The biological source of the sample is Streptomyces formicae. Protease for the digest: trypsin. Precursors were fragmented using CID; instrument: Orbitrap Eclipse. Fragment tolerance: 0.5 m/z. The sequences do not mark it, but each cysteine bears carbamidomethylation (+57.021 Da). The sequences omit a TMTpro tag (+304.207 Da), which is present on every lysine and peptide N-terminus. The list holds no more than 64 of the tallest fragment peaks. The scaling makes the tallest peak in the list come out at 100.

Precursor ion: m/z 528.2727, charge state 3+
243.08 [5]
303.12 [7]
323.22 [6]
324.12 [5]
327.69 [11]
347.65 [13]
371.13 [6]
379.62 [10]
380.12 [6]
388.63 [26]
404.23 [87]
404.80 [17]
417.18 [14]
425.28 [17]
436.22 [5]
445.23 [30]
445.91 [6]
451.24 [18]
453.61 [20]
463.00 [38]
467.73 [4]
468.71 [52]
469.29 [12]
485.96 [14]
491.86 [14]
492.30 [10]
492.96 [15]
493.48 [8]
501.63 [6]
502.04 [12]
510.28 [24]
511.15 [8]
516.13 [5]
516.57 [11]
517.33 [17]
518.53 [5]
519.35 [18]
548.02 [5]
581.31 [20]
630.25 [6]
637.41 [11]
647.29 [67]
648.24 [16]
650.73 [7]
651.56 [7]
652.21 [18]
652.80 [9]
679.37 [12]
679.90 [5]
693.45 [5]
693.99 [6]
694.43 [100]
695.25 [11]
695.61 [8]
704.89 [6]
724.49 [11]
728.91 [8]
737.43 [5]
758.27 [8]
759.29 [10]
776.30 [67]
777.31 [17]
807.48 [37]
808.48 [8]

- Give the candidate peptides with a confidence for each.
  FELLEDDNQR
Match probability: 99%
Competing matches: none close

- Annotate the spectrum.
    303.12 y2
  388.63 y6^2
  404.23 b4^2
  417.18 y3
  445.23 y7^2
  468.71 b5^2
  502.04 y8^2
  517.33 b6-18^2
  581.31 b2
  630.25 y5-17
  647.29 y5
  648.24 y5 iso1
  694.43 b3
  695.25 b3 iso1
  704.89 b9^2
  759.29 y6-17
  776.30 y6
  777.31 y6 iso1
  807.48 b4
  808.48 b4 iso1

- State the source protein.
  CO dehydrogenase accessory protein CooC (Nickel insertion) (KY5_4349c, A0A291QCY7), residues 254 to 263.

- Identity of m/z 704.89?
  m/z 704.89 is b9^2: the first 9 residues (FELLEDDNQ), charge 2+.

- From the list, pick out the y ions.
  y2, y3, y5, y6, y7 and y8.

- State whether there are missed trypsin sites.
  Missed sites: 0.